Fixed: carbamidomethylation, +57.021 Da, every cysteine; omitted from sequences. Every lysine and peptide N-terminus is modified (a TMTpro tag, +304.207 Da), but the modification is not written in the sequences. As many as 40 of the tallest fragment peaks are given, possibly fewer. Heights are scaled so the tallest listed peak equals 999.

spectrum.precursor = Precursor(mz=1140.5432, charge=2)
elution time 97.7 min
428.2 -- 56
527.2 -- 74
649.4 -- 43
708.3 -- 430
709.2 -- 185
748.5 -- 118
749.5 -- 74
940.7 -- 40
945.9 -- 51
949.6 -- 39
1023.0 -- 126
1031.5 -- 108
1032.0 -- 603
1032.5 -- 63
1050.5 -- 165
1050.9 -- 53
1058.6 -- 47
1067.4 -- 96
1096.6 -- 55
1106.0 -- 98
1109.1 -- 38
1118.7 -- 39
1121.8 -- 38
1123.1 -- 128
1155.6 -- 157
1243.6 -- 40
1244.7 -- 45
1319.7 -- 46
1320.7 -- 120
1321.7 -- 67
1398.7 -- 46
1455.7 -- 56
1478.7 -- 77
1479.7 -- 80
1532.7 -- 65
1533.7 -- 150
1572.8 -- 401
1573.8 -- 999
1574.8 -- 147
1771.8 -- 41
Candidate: CALVGGSFFDDVPTGGDVY
Estimated probability: 0.90
Mods: only the fixed ones; Monoisotopic mass: 2279.0741 Da; Mass error: -1.0 ppm; Explained intensity: 28%; Cleavages seen: 6 of 18; Source protein: O-methyltransferase (KY5_6675, A0A291QJR9); Taxon: Streptomyces formicae; Termini: one end was not made by the enzyme; Order not fixed by the main ion series: C1-L3, G5-S7, D10-V12, P13-Y19
Interpreted peaks:
ion	m/z
b3	649.4
y7	708.3
y7 isotope	709.2
b4	748.5
b4 isotope	749.5
b7	949.6
b8	1096.6
b9	1243.6
b11-18	1455.7
y15	1532.7
b12	1572.8

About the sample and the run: This sample is of Streptomyces formicae origin. Sample details: material: whole-cell biomass; medium: SFM agar; time: 5 days growth. The protein sample was treated with trypsin for digestion. Instrument = Orbitrap Eclipse; fragmentation = CID. MS2 resolution: low (0.5 m/z tolerance).